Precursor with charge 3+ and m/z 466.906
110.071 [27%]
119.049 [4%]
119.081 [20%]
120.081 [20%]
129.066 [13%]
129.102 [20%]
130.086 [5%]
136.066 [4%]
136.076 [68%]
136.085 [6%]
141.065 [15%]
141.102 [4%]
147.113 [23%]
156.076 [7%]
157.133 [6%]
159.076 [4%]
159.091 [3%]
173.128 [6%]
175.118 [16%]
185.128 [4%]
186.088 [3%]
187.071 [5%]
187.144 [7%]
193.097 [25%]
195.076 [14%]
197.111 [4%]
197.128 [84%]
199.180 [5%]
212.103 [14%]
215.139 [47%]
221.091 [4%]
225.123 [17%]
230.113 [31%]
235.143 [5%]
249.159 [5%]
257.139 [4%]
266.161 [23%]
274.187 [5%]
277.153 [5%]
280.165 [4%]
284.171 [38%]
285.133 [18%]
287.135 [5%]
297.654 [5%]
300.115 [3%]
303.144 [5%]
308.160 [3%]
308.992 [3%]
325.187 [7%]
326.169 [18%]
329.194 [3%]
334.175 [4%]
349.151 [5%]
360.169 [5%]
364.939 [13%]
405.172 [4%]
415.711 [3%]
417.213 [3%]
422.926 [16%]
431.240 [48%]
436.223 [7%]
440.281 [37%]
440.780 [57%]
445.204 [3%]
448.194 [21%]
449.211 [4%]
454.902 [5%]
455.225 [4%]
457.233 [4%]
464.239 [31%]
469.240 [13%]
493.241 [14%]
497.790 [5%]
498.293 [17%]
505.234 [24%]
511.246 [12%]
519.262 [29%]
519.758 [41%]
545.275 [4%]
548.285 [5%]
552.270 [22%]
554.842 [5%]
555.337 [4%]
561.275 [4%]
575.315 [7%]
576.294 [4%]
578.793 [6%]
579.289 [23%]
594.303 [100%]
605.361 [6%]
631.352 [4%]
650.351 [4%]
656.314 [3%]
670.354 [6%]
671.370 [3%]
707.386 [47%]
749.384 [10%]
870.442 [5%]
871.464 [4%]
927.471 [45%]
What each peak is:
110.071 imm H
120.081 imm F
129.102 y1-H2O
130.086 y1-NH3
136.076 imm Y
147.113 y1
186.088 int QG
193.097 int GY-CO
212.103 int TQ-H2O
215.139 a2
221.091 int GY
225.123 b2-H2O
230.113 int TQ
249.159 int YI-CO
257.139 int FH-CO
266.161 y2-H2O
277.153 int YI
284.171 y2
285.133 int FH
287.135 int TQG
297.654 y4++
326.169 b3-H2O
334.175 int GYI
349.151 int QGY
431.240 y3
448.194 int YFH
464.239 y7++
511.246 b5-H2O
519.758 y8-NH3++
576.294 y4-H2O
578.793 y9++
594.303 y4
707.386 y5
870.442 y6
927.471 y7
ID: ELTQGYIYFHK 99%
Formula: C67H95N15O18; Monoisotopic mass: 1397.6980 Da; Intensity explained: 55%; Bond coverage: 8 of 10; From protein: Asparagine synthetase [glutamine-hydrolyzing] (ASNS, P08243); Protein positions: 369-379; Species: Homo sapiens

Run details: The biological source of the sample is Homo sapiens. The data were collected using HCD fragmentation.